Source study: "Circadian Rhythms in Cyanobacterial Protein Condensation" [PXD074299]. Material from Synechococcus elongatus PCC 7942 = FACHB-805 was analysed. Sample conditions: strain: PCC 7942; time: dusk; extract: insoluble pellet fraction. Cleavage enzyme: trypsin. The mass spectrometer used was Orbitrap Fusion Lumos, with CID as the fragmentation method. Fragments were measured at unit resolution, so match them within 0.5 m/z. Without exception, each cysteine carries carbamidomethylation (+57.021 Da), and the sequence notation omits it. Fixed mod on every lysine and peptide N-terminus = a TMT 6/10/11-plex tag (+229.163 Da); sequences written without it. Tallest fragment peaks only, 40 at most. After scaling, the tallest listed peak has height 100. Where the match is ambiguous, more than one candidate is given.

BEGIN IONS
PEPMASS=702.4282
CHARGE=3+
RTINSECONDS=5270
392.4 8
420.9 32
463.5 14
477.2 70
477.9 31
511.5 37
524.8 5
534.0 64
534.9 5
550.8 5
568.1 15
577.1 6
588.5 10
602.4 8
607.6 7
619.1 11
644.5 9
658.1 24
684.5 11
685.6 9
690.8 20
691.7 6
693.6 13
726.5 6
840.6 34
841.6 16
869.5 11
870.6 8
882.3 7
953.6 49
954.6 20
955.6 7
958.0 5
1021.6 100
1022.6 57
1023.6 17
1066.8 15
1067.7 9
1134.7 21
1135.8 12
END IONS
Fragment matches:
- y5, 602.4
- y8 +PAV, 869.5
- y11²⁺ +LS[-18.0106]T, 577.1
- y14²⁺ +GGI, 690.8
- b5, 726.5
- b6²⁺ +G, 392.4
- b7 +G, 840.6
- b7²⁺, 420.9
- b8 +I, 953.6
- b9 +L, 1066.8
- b9²⁺, 534.0
- b11²⁺ +S[-18.0106]T, 619.1
- y6-NH3, 684.5
- y10-H2O²⁺, 511.5
- y11-H2O, 1134.7
- b9-H2O²⁺, 524.8
- b7 isotope, 841.6
- y8 isotope, 870.6
- b8 isotope, 954.6
- b9 isotope, 1067.7
Candidate: VLVGQGGILS[-18.0106]TPAVSNLIR
Posterior probability: 40%
Alternative assignments: none in contention
Precursor neutral mass: 2104.263 Da